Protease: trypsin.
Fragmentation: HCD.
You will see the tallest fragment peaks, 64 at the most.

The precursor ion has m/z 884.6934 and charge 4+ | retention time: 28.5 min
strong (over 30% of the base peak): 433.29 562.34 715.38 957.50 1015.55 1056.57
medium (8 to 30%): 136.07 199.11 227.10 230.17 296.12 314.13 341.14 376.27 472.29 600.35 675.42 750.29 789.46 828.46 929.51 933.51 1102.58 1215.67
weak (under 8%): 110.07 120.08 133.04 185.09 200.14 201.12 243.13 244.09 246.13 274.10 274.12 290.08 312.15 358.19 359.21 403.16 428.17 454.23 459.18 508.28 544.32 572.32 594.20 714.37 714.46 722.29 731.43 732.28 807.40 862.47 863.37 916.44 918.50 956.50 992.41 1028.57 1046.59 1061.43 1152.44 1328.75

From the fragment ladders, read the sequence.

A precursor at m/z 884.6934 with charge 4+ means a neutral mass of 3534.744 Da.

For the y series, read from the C-terminus and start from water plus a proton (19.018):
y1 376.27: +357.25 = K(+229.16)
y2 433.29: +57.02 = G
y3 562.34: +129.05 = E
y4 675.42: +113.08 = L/I
y5 789.46: +114.04 = N
y6 918.50: +129.04 = E
y7 1015.55: +97.05 = P
y8 1102.58: +87.03 = S
y9 1215.67: +113.09 = L/I
y10 1328.75: +113.08 = L/I
Final y -> MH+: 2207.00 = a gap (residues unknown)

b ladder as read from the N-terminus, with a proton (1.007) as the base:
b1 359.21: +358.20 = E with the terminal +229.16
b2 472.29: +113.08 = L/I
b3 600.35: +128.06 = Q
b4 715.38: +115.03 = D
b5 828.46: +113.08 = L/I
b6 957.50: +129.04 = E
b7 1056.57: +99.07 = V

Between the cleavages of b 1056.57 and y 1328.75, by the precursor mass: 1151.44 = a gap (residues unknown)

Sequence with mass gaps: (tmt)-ELQDLEV<gap 1151.44>LLSPENLEGK(tmt). L stands for leucine or isoleucine, which have the same mass.

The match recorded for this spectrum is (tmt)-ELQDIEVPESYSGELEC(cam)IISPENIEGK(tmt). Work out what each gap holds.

PESYSGELEC(cam) weighs 1151.444, for the gap of 1151.44.
Its calculated mass is 3534.769 Da, and the precursor gives 3534.744.

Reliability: confident
What each peak is: 376.27 (y1), 433.29 (y2), 562.34 (y3), 675.42 (y4), 789.46 (y5), 918.50 (y6), 1015.55 (y7), 508.28 (y7 2+), 1102.58 (y8), 1215.67 (y9), 1328.75 (y10), 359.21 (b1), 472.29 (b2), 600.35 (b3), 715.38 (b4), 828.46 (b5), 957.50 (b6), 1056.57 (b7), 544.32 (y3-H2O), 929.51 (a6), 1028.57 (a7), 185.09 (int(SP)), 199.11 (int(PE-CO)), 201.12 (int(IS)), 227.10 (int(PE)), 243.13 (int(IE)), 244.09 (int(QD)), 246.13 (int(C(cam)I-CO)), 274.10 (int(SGE)), 274.12 (int(C(cam)I)), 290.08 (int(EC(cam))), 296.12 (int(PES-H2O)), 314.13 (int(PES)), 341.14 (int(PEN)), 403.16 (int(LEC(cam))), 428.17 (int(SPEN)), 454.23 (int(PENI)), 133.04 (C(cam) immonium), 136.07 (Y immonium), 230.17 (whole tag)